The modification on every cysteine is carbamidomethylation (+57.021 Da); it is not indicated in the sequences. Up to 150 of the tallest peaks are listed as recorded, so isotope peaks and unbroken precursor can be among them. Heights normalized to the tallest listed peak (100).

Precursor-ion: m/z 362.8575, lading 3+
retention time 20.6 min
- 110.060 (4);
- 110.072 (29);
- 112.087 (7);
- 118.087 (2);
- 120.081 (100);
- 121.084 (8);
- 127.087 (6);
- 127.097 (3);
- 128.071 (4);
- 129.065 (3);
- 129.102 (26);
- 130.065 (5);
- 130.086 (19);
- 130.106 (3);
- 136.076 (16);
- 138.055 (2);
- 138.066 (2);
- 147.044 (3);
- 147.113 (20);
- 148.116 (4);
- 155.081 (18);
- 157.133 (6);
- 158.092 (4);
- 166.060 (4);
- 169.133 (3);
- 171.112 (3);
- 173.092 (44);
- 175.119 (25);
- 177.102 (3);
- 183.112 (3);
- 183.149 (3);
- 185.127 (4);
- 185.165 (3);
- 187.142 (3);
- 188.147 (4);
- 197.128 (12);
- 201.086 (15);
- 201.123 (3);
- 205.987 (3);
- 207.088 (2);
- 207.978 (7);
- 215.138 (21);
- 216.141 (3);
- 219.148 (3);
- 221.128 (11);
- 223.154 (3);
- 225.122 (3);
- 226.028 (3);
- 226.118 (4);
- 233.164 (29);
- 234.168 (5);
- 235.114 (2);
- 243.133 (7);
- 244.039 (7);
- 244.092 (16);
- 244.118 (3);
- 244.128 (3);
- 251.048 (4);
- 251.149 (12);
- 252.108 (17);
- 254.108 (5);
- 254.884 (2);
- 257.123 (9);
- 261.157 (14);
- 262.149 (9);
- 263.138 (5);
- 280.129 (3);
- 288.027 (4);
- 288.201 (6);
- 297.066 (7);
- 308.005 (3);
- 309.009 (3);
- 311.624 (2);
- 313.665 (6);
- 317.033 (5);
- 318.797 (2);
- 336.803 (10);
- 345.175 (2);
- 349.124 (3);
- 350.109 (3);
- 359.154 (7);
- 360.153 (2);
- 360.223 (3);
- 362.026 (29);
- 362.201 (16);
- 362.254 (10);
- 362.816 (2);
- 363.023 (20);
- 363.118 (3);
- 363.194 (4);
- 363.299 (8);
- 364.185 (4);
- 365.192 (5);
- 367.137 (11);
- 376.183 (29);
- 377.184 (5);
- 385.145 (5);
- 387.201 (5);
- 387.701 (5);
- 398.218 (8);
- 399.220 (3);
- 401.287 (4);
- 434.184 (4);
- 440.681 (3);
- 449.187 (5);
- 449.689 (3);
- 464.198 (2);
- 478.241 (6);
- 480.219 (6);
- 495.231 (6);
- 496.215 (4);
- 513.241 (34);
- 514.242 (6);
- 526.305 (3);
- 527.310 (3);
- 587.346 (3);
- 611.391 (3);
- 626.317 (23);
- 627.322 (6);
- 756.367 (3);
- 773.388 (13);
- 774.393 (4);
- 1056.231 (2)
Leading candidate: AELFLHNDK (99%)
Modified residues: none | Formula: C49H75N13O15 | Mass error: +0.1 ppm | Share of listed intensity explained: 56% | Observed mass: 1085.551 Da
Peak identities:
| m/z | ion |
|---|---|
| 147.113 | y1 |
| 376.183 | y3 |
| 513.241 | y4 |
| 257.123 | y4(2+) |
| 626.317 | y5 |
| 313.665 | y5(2+) |
| 773.388 | y6 |
| 387.201 | y6(2+) |
| 201.086 | b2 |
| 129.102 | y1-H2O |
| 130.086 | y1-NH3 |
| 244.128 | y2-H2O |
| 359.154 | y3-NH3 |
| 495.231 | y4-H2O |
| 496.215 | y4-NH3 |
| 756.367 | y6-NH3 |
| 173.092 | a2 |
| 215.138 | int. EL-CO |
| 223.154 | int. LH-CO |
| 225.122 | int. EL-H2O |
| 233.164 | int. LF-CO |
| 243.133 | int. EL |
| 251.149 | int. LH |
| 252.108 | int. HN |
| 261.157 | int. LF |
| 365.192 | int. LHN |
| 367.137 | int. HND |
| 398.218 | int. FLH |
| 480.219 | int. LHND |
| 110.072 | immonium H |
| 120.081 | immonium F |
| 121.084 | immonium F iso1 |
| 130.106 | y1-H2O iso1 |
| 148.116 | y1 iso1 |
| 216.141 | int. EL-CO iso1 |
| 234.168 | int. LF-CO iso1 |
| 377.184 | y3 iso1 |
| 399.220 | int. FLH iso1 |
| 514.242 | y4 iso1 |
| 627.322 | y5 iso1 |
| 774.393 | y6 iso1 |

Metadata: The peptides result from digestion with trypsin. Acquisition: HCD on Q Exactive.